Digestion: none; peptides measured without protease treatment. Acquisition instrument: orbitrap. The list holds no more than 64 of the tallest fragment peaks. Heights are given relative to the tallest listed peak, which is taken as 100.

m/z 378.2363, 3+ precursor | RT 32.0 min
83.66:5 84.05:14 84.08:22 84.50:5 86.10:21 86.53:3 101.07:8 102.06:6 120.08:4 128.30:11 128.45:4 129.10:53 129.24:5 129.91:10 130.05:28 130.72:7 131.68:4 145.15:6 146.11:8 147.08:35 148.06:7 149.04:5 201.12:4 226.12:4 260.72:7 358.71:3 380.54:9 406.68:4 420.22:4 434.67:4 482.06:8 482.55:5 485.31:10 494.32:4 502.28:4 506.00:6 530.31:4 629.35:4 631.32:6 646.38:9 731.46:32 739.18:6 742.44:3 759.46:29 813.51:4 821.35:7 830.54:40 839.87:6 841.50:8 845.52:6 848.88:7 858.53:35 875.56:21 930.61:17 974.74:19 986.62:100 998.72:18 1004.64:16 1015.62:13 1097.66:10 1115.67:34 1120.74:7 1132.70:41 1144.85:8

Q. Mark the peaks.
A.
84.05  Imm-Q-NH3
84.08  Imm-K-NH3
86.10  Imm-L/I
101.07  Imm-Q
130.05  y1-NH3
147.08  y1
485.31  b8-NH3^2+
629.35  b5-NH3
646.38  b5
731.46  a6
742.44  b6-NH3
759.46  b6
830.54  a7
841.50  b7-NH3
858.53  b7
986.62  b8
1132.70  parent

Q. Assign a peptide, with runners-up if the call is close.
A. RRYIGIVKQ (0.99)

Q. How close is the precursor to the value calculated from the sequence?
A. The expected m/z is 378.2365, making the error -0.5 ppm.

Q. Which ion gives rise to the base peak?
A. For m/z 986.62, the assignment is b8: the first 8 residues (RRYIGIVK), charge 1+.

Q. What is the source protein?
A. Heterogeneous nuclear ribonucleoprotein F (HNRNPF, P52597), residues 217 to 225.